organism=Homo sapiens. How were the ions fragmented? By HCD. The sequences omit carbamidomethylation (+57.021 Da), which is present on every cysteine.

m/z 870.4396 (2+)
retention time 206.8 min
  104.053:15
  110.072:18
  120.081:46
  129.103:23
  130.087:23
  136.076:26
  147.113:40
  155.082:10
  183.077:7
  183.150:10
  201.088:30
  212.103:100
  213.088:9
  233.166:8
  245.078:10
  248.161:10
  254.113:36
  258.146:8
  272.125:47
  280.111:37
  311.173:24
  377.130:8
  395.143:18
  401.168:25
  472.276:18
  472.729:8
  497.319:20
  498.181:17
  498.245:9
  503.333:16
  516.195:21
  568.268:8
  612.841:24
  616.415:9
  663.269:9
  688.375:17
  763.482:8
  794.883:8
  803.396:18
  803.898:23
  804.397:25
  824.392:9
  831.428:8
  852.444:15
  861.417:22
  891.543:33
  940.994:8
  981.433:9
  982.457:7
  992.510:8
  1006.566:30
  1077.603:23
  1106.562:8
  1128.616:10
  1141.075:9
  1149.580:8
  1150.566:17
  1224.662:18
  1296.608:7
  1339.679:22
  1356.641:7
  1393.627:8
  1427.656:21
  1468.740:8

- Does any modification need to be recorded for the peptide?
  Yes, modified as follows: acetylation on the N-terminus.

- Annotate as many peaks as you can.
  * 147.11 = y1
* 248.16 = y2
* 503.33 = y4
* 616.42 = y5
* 763.48 = y6
* 891.54 = y7
* 1006.57 = y8
* 1077.60 = y9
* 1224.66 = y10
* 612.84 = y10^2+
* 1468.74 = y12
* 201.09 = b2
* 272.13 = b3
* 401.17 = b4
* 516.20 = b5
* 663.27 = b6
* 1393.63 = b12
* 129.10 = y1-H2O
* 130.09 = y1-NH3
* 183.08 = b2-H2O
* 254.11 = b3-H2O
* 498.18 = b5-H2O
* 861.42 = prec-H2O^2+
* 245.08 = int. ED
* 120.08 = Imm-F

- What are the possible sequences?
  [Acetyl]-GTAEDFADQFLRVTK, probability 99%

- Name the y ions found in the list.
  y1, y2, y4, y5, y6, y7, y8, y9, y10 and y12.

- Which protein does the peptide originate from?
  Surfeit locus protein 4 (SURF4, O15260), residues 8 to 22.